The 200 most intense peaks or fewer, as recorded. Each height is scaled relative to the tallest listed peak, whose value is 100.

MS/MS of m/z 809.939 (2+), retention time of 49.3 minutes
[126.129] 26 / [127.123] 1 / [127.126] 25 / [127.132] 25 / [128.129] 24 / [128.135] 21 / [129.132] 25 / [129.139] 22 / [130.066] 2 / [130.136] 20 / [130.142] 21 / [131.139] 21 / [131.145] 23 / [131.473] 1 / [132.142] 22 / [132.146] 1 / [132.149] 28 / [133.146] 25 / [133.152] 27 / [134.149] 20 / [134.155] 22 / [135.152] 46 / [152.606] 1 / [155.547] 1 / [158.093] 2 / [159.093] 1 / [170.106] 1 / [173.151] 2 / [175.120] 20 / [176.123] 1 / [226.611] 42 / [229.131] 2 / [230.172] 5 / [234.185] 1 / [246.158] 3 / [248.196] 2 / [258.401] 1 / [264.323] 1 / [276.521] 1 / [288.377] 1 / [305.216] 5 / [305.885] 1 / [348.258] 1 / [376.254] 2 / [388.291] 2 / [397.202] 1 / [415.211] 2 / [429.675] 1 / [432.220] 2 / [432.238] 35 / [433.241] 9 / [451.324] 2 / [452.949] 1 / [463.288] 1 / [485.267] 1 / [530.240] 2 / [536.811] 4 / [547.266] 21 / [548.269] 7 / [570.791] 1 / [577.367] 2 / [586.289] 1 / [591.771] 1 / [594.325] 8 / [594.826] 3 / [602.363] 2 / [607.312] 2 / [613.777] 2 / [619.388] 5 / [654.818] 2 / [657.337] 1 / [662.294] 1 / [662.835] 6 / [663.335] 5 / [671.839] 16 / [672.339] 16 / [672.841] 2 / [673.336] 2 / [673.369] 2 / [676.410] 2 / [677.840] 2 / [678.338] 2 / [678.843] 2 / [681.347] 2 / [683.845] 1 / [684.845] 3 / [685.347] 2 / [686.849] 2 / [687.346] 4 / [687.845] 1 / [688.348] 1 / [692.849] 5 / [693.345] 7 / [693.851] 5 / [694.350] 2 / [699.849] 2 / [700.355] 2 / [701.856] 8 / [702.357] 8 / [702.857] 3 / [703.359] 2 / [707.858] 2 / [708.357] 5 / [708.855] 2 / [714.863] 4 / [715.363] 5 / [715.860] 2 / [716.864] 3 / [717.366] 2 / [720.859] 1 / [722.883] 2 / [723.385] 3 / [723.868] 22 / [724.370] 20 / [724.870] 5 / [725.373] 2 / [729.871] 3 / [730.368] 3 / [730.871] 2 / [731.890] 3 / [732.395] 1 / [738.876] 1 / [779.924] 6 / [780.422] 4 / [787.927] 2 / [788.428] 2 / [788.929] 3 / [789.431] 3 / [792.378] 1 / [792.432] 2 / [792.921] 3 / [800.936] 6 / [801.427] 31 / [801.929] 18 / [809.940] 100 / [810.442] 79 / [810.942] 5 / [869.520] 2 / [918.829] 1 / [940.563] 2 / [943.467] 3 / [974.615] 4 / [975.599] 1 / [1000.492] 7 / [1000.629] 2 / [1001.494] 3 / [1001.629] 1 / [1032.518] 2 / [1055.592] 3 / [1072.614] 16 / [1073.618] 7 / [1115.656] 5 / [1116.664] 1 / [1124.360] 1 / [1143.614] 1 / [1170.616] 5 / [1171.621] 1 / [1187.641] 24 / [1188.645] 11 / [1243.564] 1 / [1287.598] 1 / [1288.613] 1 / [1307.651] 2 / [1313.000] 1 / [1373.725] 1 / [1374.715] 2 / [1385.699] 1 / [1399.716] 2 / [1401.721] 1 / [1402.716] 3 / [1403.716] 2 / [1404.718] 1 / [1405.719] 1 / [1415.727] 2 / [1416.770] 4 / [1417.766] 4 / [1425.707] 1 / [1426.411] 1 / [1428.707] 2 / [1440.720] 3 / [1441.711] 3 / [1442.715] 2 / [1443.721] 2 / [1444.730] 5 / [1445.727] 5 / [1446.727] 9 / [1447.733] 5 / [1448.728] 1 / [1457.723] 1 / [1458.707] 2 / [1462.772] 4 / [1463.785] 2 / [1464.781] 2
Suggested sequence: (tmtpro)-TGRGPLADDWAR
Certainty: 99%
Modifications: a TMTpro tag on the N-terminus
Calculated mass: 1617.8548 Da
Bond coverage: 9 of 11
From protein: Membrane-associated phosphatidylinositol transfer protein 1 (Pitpnm1, O35954)
Organism: Mus musculus
Measured neutral mass: 1617.863 Da
Labelled peaks: 126.13 = reporter; 127.12 = reporter; 127.13 = reporter; 127.13 = reporter; 128.13 = reporter; 128.14 = reporter; 129.13 = reporter; 129.14 = reporter; 130.14 = reporter; 130.14 = reporter; 131.14 = reporter; 131.15 = reporter; 132.14 = reporter; 132.15 = reporter; 132.15 = reporter; 133.15 = reporter; 133.15 = reporter; 134.15 = reporter; 134.16 = reporter; 135.15 = reporter; 158.09 = y1-NH3; 159.09 = W immonium; 175.12 = y1; 176.12 = y1 13C; 229.13 = y2-NH3; 246.16 = y2; 305.22 = tag ion; 415.21 = y3-NH3; 432.24 = y3; 433.24 = y3 13C; 463.29 = b2; 530.24 = y4-NH3; 536.81 = b8++; 547.27 = y4; 548.27 = y4 13C; 594.33 = b9++; 594.83 = b9++ 13C; 602.36 = b3-NH3; 607.31 = y11++; 619.39 = b3; 662.29 = y5; 676.41 = b4; 722.88 = b11++; 723.39 = b11++ 13C; 800.94 = parent-H2O++; 801.43 = parent-NH3++; 801.93 = parent-NH3++ 13C; 809.94 = parent++; 810.44 = parent++ 13C; 810.94 = parent++ 13C2; 869.52 = b6-NH3; 940.56 = b7-NH3; 943.47 = y8; 1000.49 = y9; 1001.49 = y9 13C; 1055.59 = b8-NH3; 1072.61 = b8; 1073.62 = b8 13C; 1170.62 = b9-NH3; 1171.62 = b9-NH3 13C; 1187.64 = b9; 1188.65 = b9 13C; 1373.73 = b10

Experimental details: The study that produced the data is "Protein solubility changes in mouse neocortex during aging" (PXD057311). This one is from Mus musculus. The study examines how protein solubility changes in mouse neocortex during aging, profiling the insoluble proteome (insolubilome) as a readout of proteostasis. Neocortex tissue fractions from mice of different ages were labelled with 18-plex TMT, pooled and fractionated, so every run contains all conditions. Sample conditions: run type: fraction series; material: neocortex; fraction: basic pH fraction 64. Proteins were subjected to digestion with trypsin. Which instrument and fragmentation? Orbitrap Exploris 480 and HCD.